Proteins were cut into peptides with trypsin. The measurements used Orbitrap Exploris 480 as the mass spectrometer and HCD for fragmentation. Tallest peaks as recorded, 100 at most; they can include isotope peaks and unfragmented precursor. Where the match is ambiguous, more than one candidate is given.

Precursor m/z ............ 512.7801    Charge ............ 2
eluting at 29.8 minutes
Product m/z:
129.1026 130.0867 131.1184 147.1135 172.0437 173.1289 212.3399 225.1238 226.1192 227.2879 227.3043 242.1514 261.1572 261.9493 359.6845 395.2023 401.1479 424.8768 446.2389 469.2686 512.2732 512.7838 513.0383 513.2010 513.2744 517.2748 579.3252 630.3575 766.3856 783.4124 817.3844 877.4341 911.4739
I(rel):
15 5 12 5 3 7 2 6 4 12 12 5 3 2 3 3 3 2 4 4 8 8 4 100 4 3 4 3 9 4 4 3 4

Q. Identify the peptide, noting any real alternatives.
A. LQH[+15.9949]LAANNK
Assignment confidence: fairly high, 90%

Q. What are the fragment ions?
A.
| m/z | ion |
|---|---|
| 129.1026 | y1-H2O |
| 130.0867 | y1-NH3 |
| 147.1135 | y1 |
| 225.1238 | b2-NH3 |
| 242.1514 | b2 |
| 261.1572 | y2 |
| 395.2023 | b3 |
| 446.2389 | y4 |
| 512.7838 | parent++ |
| 517.2748 | y5 |
| 579.3252 | b5 |
| 630.3575 | y6 |
| 766.3856 | y7-NH3 |
| 783.4124 | y7 |
| 911.4739 | y8 |

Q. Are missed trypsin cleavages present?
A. No, none.

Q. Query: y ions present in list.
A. y1, y2, y4, y5, y6, y7 and y8.

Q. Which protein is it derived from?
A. Lipoamide acyltransferase component of branched-chain alpha-keto acid dehydrogenase complex, mitochondrial (BCE2, Q9M7Z1), residues 378 to 386; it is shared, with other genes numbering 2.

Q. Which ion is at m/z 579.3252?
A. Peak at m/z 579.3252, assigned b5: the first 5 residues (LQHLA), charge 1+.